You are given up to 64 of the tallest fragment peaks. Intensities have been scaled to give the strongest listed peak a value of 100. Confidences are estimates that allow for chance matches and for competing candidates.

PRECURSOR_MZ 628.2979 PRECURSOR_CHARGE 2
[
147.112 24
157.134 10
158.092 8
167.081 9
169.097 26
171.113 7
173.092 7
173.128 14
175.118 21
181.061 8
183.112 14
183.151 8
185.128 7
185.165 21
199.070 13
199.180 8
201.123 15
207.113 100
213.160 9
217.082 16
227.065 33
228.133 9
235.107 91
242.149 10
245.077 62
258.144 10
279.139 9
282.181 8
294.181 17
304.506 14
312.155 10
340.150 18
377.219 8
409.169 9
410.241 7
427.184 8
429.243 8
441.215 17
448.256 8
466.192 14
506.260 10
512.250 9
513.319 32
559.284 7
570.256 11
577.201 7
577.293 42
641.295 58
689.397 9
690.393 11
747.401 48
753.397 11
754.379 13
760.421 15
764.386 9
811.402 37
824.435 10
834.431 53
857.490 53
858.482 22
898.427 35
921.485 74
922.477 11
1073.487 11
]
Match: EDLSGIAEM(ox)FK (confidence 0.99)
PTMs: oxidation on M9
Elemental formula: C54H86N12O20S
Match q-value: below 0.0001
From protein: Proliferation marker protein Ki-67 (MKI67, P46013)
Protein positions: 750-760
Order taken from the database: E1-D2
Fragment matches: 245.077 b2 | 641.295 y5 | 834.431 y8-CH4SO | 747.401 y7-CH4SO | 577.293 y5-CH4SO | 811.402 y7 | 898.427 y8 | 227.065 b2-H2O | 147.112 y1 | 340.150 b3-H2O | 441.215 y3 | 294.181 y2 | 217.082 a2 | 754.379 y6 | 570.256 y4 | 242.149 int(GIA) | 258.144 int(LSG) | 506.260 y9(2+) | 427.184 b4-H2O | 377.219 y3-CH4SO

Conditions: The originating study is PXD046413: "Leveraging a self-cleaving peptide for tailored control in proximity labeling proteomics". Sample organism: Homo sapiens. Experimental condition: material: cells; extract: streptavidin pull-down of biotinylated proteins. Digestion was done with trypsin. Spectra were acquired on Q Exactive HF. Processing: isotope clusters collapsed and converted to charge 1; other peaks left as measured.